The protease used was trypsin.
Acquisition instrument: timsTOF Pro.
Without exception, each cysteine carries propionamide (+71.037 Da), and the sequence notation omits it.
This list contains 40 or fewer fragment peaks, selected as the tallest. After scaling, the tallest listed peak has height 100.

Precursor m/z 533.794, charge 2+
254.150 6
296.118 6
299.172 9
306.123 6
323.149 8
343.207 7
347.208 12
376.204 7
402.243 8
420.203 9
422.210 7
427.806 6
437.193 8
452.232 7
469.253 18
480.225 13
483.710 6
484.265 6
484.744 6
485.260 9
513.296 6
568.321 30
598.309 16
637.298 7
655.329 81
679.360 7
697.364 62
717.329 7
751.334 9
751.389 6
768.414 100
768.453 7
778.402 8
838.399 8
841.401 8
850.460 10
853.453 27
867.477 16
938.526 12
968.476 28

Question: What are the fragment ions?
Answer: 299.172 [b4+] | 347.208 [y3+] | 484.265 [y4+] | 598.309 [y5+] | 655.329 [y6+] | 751.389 [y7-NH3+] | 768.414 [y7+] | 850.460 [y8-NH3+] | 867.477 [y8+] | 938.526 [y9+]

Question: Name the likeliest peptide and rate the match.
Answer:
- GAAVLGNHTAR | confident

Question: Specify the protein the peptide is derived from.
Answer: FK506-binding protein 15 (FKBP15, Q5T1M5), residues 97 to 107.

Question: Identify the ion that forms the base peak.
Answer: m/z 768.414: y7+, the last 7 residues (LGNHTAR), charge 1+.

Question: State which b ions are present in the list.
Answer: b4.

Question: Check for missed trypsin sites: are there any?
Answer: None.